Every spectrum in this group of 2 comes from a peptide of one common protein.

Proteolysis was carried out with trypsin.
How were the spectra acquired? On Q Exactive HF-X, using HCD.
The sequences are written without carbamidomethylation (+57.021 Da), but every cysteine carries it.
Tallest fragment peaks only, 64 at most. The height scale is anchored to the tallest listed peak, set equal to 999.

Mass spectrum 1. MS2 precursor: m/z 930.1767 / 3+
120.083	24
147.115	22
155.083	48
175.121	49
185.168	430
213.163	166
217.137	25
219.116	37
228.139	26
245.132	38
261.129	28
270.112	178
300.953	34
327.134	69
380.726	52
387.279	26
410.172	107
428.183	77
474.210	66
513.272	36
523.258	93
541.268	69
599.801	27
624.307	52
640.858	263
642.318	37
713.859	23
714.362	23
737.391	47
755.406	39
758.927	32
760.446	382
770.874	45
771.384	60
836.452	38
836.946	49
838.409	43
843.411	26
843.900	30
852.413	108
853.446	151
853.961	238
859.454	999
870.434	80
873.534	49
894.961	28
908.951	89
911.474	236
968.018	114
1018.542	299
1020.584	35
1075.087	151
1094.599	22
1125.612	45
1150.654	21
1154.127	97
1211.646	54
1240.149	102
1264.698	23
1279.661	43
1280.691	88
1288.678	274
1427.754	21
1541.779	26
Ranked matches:
#1 LVPGDGTITIN[Deamidated]GRDVENYIPFEVLR: 90%
Annotated peaks:
120.083	imm. F
155.083	int(PG)
175.121	y1
185.168	a2
213.163	b2
217.137	int(PF-CO)
245.132	int(PF)
270.112	int(PGD)
327.134	int(PGDG)
380.726	y6++
387.279	y3
428.183	int(PGDGT)
541.268	int(PGDGTI)
755.406	b15++
760.446	y6
853.961	y14++
859.454	y23+++
873.534	y7
911.474	y15++
968.018	y16++
1018.542	y17++
1075.087	y18++
1125.612	y19++
1150.654	y9
1154.127	y20++
1211.646	y21++
1240.149	y22++
1279.661	y23-H2O++
1288.678	y23++

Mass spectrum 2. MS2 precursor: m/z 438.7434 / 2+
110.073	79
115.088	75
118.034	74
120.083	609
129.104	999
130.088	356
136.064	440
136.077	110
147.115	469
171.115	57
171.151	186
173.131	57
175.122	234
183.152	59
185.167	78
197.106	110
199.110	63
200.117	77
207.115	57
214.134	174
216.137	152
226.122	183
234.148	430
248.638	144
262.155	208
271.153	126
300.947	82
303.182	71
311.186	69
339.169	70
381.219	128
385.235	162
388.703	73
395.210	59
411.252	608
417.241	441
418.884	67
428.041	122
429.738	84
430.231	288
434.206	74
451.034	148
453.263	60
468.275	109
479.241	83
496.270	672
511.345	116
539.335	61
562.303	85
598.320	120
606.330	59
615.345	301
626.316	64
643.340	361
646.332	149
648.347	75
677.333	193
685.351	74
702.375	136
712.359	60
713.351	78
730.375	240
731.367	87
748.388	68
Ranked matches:
#1 [Carbamyl]-RAPQFSK: 85%
Annotated peaks:
120.083	imm. F
129.104	y1-H2O
130.088	y1-NH3
147.115	y1
200.117	b1
216.137	y2-H2O
234.148	y2
248.638	b4++
271.153	b2
381.219	y3
429.738	p-H2O++
430.231	p-NH3++
468.275	a4
479.241	b4-NH3
496.270	b4
606.330	y5
615.345	a5
626.316	b5-NH3
643.340	b5
702.375	a6
712.359	b6-H2O
713.351	b6-NH3
730.375	b6

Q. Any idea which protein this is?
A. Small ribosomal subunit protein uS9 (rpsI, A0A1D2KUU8, Brochothrix thermosphacta).

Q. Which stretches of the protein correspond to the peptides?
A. LVPGDGTITINGRDVENYIPFEVLR (21-45), RAPQFSK (123-129).

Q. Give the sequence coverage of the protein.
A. That is 32 of 130 residues, so 25%.